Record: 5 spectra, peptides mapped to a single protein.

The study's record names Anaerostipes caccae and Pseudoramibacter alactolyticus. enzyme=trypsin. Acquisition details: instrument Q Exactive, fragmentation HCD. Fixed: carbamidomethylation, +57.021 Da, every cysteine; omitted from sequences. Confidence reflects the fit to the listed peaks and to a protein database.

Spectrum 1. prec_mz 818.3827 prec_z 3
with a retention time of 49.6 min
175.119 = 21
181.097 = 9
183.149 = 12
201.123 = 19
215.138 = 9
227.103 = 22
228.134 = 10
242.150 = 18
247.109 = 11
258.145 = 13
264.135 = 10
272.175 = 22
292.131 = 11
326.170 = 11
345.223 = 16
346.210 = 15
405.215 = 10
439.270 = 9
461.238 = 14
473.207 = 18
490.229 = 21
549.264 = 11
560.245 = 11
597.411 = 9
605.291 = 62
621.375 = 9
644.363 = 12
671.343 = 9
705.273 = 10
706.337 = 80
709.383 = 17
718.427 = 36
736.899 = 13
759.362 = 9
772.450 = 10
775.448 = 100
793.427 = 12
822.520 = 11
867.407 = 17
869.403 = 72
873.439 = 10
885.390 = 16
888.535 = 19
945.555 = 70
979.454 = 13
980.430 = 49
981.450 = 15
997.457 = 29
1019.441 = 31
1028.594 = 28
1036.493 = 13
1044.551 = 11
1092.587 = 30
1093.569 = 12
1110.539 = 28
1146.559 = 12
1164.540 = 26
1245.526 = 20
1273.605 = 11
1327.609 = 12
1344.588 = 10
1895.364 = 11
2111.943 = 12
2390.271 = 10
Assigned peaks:
201.123,b2
258.145,y2-NH3
346.210,y3
405.215,internal QYL
461.238,y4
490.229,y9-H2O++
549.264,b5
605.291,y6
706.337,y7
759.362,b7-NH3
869.403,y8
979.454,y9-H2O
980.430,y9-NH3
981.450,y17++
997.457,y9
1110.539,y10
1273.605,y11
Ranked matches:
- LSYQGLNM[Oxidation]EQYLQYTGSDAQK, probability 99%

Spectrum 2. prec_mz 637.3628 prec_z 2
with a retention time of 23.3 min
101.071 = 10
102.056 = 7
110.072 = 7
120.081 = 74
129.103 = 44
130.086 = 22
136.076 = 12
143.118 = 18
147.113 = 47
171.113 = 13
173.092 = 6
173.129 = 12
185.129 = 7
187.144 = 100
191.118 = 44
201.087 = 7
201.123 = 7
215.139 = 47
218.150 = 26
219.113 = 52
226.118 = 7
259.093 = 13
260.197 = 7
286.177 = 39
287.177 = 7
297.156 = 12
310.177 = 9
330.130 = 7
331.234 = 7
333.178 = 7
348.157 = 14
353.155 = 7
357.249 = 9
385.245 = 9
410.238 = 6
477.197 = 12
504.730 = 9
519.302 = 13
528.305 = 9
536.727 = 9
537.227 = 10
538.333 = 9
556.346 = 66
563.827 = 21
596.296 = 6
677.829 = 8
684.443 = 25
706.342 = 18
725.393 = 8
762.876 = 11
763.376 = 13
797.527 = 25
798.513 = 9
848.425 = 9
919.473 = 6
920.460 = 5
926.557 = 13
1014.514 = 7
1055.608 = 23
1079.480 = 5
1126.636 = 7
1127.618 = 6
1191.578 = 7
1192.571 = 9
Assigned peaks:
101.071,imm. Q
102.056,imm. E
120.081,imm. F
129.103,y1-H2O
130.086,y1-NH3
147.113,y1
173.092,internal AE-CO
185.129,internal AL
191.118,a2
201.087,internal AE
219.113,b2
226.118,internal PQ
259.093,internal EE
260.197,y2
297.156,internal PQA
330.130,internal AEE
331.234,y3
348.157,b3
410.238,internal PQAL
477.197,b4
519.302,y9-H2O++
528.305,y9++
556.346,y5
563.827,y10++
684.443,y6
797.527,y7
926.557,y8
1014.514,b9
1055.608,y9
1126.636,y10
1127.618,b10
Ranked matches:
- FAEELKPQALK, probability 99%

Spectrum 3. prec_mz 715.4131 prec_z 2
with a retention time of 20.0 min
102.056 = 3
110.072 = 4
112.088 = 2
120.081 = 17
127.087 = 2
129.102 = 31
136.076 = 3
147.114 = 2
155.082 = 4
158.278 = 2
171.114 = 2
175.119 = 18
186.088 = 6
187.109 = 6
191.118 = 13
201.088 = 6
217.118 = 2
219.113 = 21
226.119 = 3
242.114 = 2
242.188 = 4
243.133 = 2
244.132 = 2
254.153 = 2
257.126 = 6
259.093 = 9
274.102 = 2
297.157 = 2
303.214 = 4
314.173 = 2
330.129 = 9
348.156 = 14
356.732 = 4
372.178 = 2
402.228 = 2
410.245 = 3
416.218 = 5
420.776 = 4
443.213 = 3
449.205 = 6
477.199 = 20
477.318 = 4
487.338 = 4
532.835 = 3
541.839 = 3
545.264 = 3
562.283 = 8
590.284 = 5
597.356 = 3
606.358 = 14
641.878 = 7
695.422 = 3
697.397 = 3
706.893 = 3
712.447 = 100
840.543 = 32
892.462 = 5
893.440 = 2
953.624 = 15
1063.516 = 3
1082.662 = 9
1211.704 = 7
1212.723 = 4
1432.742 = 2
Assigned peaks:
102.056,imm. E
112.088,imm. R-NH3
120.081,imm. F
175.119,y1
191.118,a2
201.088,internal AE
219.113,b2
226.119,internal PQ
242.188,internal LK
243.133,internal EL
259.093,internal EE
297.157,internal PQA
303.214,y2
330.129,internal AEE
348.156,b3
372.178,internal EEL
420.776,y7++
443.213,internal AEEL
449.205,a4
477.199,b4
477.318,y8++
487.338,y4
532.835,y9-H2O++
541.839,y9++
590.284,b5
597.356,y10-H2O++
606.358,y10++
641.878,y11++
695.422,y6-NH3
706.893,precursor-NH3++
712.447,y6
840.543,y7
953.624,y8
1082.662,y9
1211.704,y10
Ranked matches:
- FAEELKPQALKR, probability 99%

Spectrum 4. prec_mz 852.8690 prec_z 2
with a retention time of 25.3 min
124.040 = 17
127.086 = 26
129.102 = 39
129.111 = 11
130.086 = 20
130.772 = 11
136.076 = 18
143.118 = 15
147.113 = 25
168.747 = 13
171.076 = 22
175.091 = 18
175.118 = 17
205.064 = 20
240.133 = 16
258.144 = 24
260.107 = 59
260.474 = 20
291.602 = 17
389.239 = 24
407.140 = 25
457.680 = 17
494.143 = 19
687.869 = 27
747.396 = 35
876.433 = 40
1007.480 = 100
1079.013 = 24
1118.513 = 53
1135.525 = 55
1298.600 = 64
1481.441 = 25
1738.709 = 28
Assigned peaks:
129.102,y1-H2O
130.086,y1-NH3
136.076,imm. Y
147.113,y1
175.091,a2
205.064,internal GM[Oxidation]
258.144,y2-H2O
260.107,b3
389.239,y3
407.140,b4
747.396,y6
876.433,y7
1007.480,y8
1118.513,y9-NH3
1135.525,y9
1298.600,y10
Ranked matches:
- MAGM[Oxidation]YQMETEQLEK, probability 98%

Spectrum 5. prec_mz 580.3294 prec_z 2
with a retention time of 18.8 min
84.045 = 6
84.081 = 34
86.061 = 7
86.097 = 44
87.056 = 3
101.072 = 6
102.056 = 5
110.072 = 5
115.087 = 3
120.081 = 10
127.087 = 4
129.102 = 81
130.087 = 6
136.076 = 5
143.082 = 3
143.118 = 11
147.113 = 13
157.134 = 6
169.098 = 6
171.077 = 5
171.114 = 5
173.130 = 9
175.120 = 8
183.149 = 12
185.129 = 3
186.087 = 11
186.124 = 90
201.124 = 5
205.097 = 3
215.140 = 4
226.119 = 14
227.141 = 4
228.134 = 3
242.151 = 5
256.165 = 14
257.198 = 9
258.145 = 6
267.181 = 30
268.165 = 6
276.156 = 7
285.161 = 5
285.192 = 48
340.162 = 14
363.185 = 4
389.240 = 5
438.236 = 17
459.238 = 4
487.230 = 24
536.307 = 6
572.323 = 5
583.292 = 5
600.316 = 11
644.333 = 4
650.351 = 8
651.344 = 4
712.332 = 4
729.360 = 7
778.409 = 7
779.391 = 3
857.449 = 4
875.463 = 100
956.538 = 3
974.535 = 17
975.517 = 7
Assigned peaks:
84.045,imm. E-H2O
84.081,imm. K-NH3
86.097,imm. L/I
87.056,imm. N
101.072,imm. Q
102.056,imm. E
120.081,imm. F
129.102,y1-H2O
130.087,y1-NH3
147.113,y1
169.098,b2-NH3
186.124,b2
226.119,internal PQ
257.198,a3
258.145,y2-H2O
267.181,b3-H2O
268.165,b3-NH3
276.156,y2
285.192,b3
340.162,internal PQN
389.240,y3
438.236,y7++
487.230,internal PQNF
536.307,y4
600.316,internal PQNFI
650.351,y5
729.360,internal PQNFIE
778.409,y6
857.449,y7-H2O
875.463,y7
974.535,y8
Ranked matches:
- GKVPQNFIEK, probability 99%

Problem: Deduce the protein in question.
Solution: Trigger factor (tig, B0MBM3, Anaerostipes caccae).

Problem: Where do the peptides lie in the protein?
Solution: GKVPQNFIEK (47-56), LSYQGLNMEQYLQYTGSDAQK (323-343), FAEELKPQALK (344-354), FAEELKPQALKR (344-355), MAGMYQMETEQLEK (385-398).

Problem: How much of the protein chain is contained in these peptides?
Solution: Coverage 13% (57/428 residues).